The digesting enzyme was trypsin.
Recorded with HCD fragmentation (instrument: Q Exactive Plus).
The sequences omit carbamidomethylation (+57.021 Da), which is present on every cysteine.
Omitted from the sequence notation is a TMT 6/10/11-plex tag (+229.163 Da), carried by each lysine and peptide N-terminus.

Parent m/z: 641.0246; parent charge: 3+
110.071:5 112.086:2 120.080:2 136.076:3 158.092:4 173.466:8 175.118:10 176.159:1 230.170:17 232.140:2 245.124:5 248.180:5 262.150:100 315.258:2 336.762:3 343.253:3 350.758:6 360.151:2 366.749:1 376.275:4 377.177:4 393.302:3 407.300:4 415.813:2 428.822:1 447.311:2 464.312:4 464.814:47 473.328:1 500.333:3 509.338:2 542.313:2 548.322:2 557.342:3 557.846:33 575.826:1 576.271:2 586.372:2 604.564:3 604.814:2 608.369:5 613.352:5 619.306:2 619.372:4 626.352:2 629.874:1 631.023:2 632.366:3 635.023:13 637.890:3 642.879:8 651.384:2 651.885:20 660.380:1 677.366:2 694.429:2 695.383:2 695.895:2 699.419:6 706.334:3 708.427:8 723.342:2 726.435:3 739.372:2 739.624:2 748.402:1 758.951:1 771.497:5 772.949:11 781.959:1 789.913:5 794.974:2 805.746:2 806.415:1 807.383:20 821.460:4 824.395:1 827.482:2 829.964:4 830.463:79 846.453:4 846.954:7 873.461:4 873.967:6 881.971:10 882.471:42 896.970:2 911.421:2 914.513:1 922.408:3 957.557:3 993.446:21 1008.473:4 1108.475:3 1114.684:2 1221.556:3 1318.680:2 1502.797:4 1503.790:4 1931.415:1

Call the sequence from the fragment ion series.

The precursor ion (m/z 641.0246, charge 3+) has a neutral mass of 1920.052 Da.

y ions in order from the C-terminus, measured from water plus a proton (19.018):
y1 175.118: +156.100 = R
y2 262.150: +87.032 = S
y3 377.177: +115.027 = D
y5 619.306: +242.129 = a gap (could be E + L/I, in either order)
y6 706.334: +87.028 = S
y7 807.383: +101.049 = T
y8 922.408: +115.025 = D
y9 993.446: +71.038 = A
y10 1108.475: +115.029 = D
y11 1221.556: +113.081 = L/I
What remains between the final y ion and the whole peptide (MH+)? 699.50 = a gap (could be K(+229.16) + L/I, after taking off the terminal +229.16, in either order)

b series (read from the N-terminus; start 1.007, a proton):
b1 343.253: +342.246 = L/I with the terminal +229.16
b? 1114.684: +771.431 = residues left unassigned

b 343.253 plus y 1221.556 differs from the neutral mass plus two protons by 357.26 = K(+229.16)

Putting the steps together: LKLDADTS[gap 242.129]DSR. This is not a full sequence. L stands for leucine or isoleucine, which have the same mass.

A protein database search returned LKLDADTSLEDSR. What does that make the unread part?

- LE: calculated 242.127, observed 242.129
Calculated mass 1920.057 Da; observed 1920.052 Da.

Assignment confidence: 99%
Annotated peaks:
| m/z | ion |
|---|---|
| 175.118 | y1 |
| 262.150 | y2 |
| 377.177 | y3 |
| 619.306 | y5 |
| 706.334 | y6 |
| 807.383 | y7 |
| 922.408 | y8 |
| 993.446 | y9 |
| 1108.475 | y10 |
| 1221.556 | y11 |
| 789.913 | y12++ |
| 343.253 | b1 |
| 350.758 | b2++ |
| 407.300 | b3++ |
| 464.814 | b4++ |
| 500.333 | b5++ |
| 1114.684 | b6 |
| 557.846 | b6++ |
| 608.369 | b7++ |
| 651.885 | b8++ |
| 708.427 | b9++ |
| 772.949 | b10++ |
| 830.463 | b11++ |
| 158.092 | y1-NH3 |
| 245.124 | y2-NH3 |
| 360.151 | y3-NH3 |
| 642.879 | b8-H2O++ |
| 699.419 | b9-H2O++ |
| 821.460 | b11-H2O++ |
| 315.258 | a1 |
| 635.023 | precursor-H2O+++ |
| 586.372 | int KLD |
| 112.086 | imm R-NH3 |
| 230.170 | whole tag |